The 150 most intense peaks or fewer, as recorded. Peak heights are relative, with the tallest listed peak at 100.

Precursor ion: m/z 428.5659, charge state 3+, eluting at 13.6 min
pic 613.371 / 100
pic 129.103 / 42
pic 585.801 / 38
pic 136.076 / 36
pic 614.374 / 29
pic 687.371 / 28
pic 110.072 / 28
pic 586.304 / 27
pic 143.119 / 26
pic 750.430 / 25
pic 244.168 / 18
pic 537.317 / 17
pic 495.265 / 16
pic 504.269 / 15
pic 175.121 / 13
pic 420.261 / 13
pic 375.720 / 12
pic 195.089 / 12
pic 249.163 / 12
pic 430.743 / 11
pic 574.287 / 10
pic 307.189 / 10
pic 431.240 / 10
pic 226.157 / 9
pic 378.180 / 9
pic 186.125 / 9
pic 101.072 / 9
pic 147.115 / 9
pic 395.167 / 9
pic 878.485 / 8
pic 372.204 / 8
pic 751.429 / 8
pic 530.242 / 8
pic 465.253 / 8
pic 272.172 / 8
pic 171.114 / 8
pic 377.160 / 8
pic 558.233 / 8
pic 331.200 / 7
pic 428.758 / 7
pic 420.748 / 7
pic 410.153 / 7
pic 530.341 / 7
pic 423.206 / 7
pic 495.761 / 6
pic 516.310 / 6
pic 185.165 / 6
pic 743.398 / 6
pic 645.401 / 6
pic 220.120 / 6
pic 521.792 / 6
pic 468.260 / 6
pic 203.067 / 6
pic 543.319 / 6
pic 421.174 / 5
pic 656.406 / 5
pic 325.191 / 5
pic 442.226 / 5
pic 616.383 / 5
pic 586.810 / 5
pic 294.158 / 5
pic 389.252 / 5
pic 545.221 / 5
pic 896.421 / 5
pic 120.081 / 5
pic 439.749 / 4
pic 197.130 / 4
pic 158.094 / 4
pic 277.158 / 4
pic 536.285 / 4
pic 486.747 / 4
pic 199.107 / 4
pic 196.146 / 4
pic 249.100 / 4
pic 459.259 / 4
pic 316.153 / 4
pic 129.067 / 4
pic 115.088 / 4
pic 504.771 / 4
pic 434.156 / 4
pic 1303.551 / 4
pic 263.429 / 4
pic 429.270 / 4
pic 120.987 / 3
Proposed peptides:
  IYEQHPELVR (secure)
Theoretical neutral mass: 1282.6670 Da; Precursor error: +6.9 ppm; Explained intensity: 50%; Bonds covered: 7 of 9; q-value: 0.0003; Source protein: Uncharacterized protein (C3Y92_17685, A0A4P6HQB5); Order not fixed by the main ion series: E7-V9
Fragment annotation:
- 101.07: Q immonium
- 110.07: H immonium
- 136.08: Y immonium
- 158.09: y1-NH3+
- 175.12: y1+
- 249.16: a2+
- 277.16: b2+
- 307.19: y5++
- 375.72: y6++
- 377.16: internal EQH-H2O
- 395.17: internal EQH
- 421.17: internal YEQ
- 430.74: y7-H2O++
- 439.75: y7++
- 495.27: y8-H2O++
- 504.27: y8++
- 504.77: y8++ 13C
- 516.31: y4+
- 558.23: internal YEQH
- 585.80: y9++
- 586.30: y9++ 13C
- 586.81: y9++ 13C2
- 613.37: y5+
- 614.37: y5+ 13C
- 750.43: y6+
- 751.43: y6+ 13C
- 878.49: y7+

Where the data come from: Mid-exponential cells pelleted, sonicated, reduced (DTT), urea-denatured, acrylamide-alkylated, protein aggregation capture on magnetic beads, on-bead trypsin digestion, C8 cleanup; label-free nLC-MS/MS on Orbitrap Exploris 480. Recorded for this sample: material: cells; genotype: wild type; treatment: electron donor: ethanol; dose: 20 mM; medium: sulfate basal medium with cobalt and vitamin B12; time: mid-exponential phase. Digestion: trypsin. Run on Orbitrap Exploris 480, fragmented with HCD.